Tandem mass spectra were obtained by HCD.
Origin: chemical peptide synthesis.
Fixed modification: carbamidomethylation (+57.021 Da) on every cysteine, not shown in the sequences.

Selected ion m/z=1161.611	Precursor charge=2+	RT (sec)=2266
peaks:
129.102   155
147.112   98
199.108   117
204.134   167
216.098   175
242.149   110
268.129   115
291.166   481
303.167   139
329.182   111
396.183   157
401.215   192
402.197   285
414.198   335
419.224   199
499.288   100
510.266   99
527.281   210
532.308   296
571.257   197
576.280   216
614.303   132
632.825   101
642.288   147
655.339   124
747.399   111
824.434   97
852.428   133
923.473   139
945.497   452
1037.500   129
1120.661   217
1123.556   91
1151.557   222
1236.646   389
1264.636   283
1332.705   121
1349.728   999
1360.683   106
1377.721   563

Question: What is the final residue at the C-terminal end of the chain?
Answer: Lysine (K)

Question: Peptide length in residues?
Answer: 22 residues long.

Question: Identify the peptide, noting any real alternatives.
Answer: NDGQRAPLANNLLPTSQLQSGK (prob. 0.99)

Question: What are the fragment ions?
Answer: 147.112 [y1], 204.134 [y2], 291.166 [y3], 419.224 [y4], 532.308 [y5], 747.399 [y7], 945.497 [y9], 571.257 [b5], 642.288 [b6], 852.428 [b8], 923.473 [b9], 1151.557 [b11], 576.280 [b11++], 1264.636 [b12], 632.825 [b12++], 1377.721 [b13], 129.102 [y1-H2O], 401.215 [y4-H2O], 402.197 [y4-NH3], 1360.683 [b13-NH3], 614.303 [a6], 824.434 [a8], 1123.556 [a11], 1236.646 [a12], 1349.728 [a13], 199.108 [int(PT)], 216.098 [int(SQ)], 242.149 [int(QL)], 329.182 [int(SQL)], 414.198 [int(PTSQ)], 510.266 [int(PLANN)], 527.281 [int(PTSQL)], 655.339 [int(PTSQLQ)]

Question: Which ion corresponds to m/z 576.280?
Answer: The ion at m/z 576.280 is b11++, corresponding to the first 11 residues (NDGQRAPLANN), charge 2+.

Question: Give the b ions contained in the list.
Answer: b5, b6, b8, b9, b11, b12 and b13.